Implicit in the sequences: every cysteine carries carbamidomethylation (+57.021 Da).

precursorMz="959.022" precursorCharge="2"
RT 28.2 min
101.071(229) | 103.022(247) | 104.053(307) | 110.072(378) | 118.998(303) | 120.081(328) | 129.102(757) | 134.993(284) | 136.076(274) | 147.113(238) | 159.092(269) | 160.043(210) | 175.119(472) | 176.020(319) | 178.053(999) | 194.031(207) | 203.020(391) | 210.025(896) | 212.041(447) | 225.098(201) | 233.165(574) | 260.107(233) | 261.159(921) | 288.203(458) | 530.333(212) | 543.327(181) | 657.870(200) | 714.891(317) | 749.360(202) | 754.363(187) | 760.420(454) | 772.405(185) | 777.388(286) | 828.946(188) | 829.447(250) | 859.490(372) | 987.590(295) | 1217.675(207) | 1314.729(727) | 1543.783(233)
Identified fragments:
| m/z | ion |
|---|---|
| 120.081 | imm. F |
| 175.119 | y1 |
| 233.165 | a2 |
| 261.159 | b2 |
| 288.203 | y2 |
| 530.333 | y4 |
| 657.870 | y11²⁺ |
| 714.891 | y12²⁺ |
| 760.420 | y6 |
| 772.405 | y13²⁺ |
| 828.946 | y14²⁺ |
| 829.447 | y14²⁺ isotope |
| 859.490 | y7 |
| 987.590 | y8 |
| 1217.675 | y10 |
| 1314.729 | y11 |
| 1543.783 | y13 |
Call: FLIDNPTEKVTEIELR (confidence 99%)
Formula: C86H141N21O28
Calculated monoisotopic mass: 1916.0255 Da
Intensity explained: 44%
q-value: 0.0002
Protein: Cleavage and polyadenylation specificity factor subunit 2 (Cpsf2, O35218)
Stretches of unproven order: F1-L2, T7-E8, T11-E12, I13-E14

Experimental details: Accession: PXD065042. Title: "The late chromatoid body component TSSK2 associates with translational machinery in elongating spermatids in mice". The origin of the sample is Mus musculus. The sample: strain: C57BL/6; material: testis lysate; treatment: anti-TSSK2 immunoprecipitation; extract: co-immunoprecipitation on Protein G beads. Enzymatic digestion was performed using trypsin. Acquired on Q Exactive HF with HCD.